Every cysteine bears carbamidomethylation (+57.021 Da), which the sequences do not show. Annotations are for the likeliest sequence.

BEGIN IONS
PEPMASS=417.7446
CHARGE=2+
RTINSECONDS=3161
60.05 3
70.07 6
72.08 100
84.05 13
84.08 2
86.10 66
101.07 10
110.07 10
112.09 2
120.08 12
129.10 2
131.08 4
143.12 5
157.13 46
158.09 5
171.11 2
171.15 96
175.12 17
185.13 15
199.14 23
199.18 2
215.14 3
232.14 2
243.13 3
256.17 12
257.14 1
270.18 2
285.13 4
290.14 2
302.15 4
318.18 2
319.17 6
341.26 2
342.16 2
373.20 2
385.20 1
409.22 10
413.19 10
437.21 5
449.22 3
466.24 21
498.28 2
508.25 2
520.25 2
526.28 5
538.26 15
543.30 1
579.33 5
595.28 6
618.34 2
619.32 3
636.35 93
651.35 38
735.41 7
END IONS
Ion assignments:
  60.05 S immonium
  72.08 V immonium
  86.10 L/I immonium
  112.09 R-17 immonium
  120.08 F immonium
  143.12 internal GL-28
  158.09 y_1-17
  171.11 internal GL
  171.15 a_2
  175.12 y_1
  199.14 b_2
  232.14 y_2
  256.17 b_3
  270.18 internal VGL
  302.15 y_3-17
  318.18 internal GLF
  319.17 y_3
  449.22 y_4-17
  466.24 y_4
  579.33 y_5
  618.34 y_6-18
  619.32 y_6-17
  636.35 y_6
  735.41 y_7
Match: VVGLFSGR
Est. probability: 99%
Alternatives: none
Molecular formula: C38H63N11O10; Calculated mass: 833.4759 Da; Precursor mass error: -1.5 ppm; Matched intensity: 69%; Bond coverage: 7 of 7; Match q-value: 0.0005; Residues whose order the peaks leave open: none
Probably co-isolated: HFGALQSAFDR [z=3] - b_2 285.13, y_2 290.14, b_3 342.16, b_4 413.19, y_3 437.21, y_4 508.25, b_5 526.28, y_5 595.28

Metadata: The material is from Methylocystis hydrogenophila. Recorded for this sample: strain: SC2; material: cells. Peptides were generated by digestion with trypsin. Run on Q Exactive.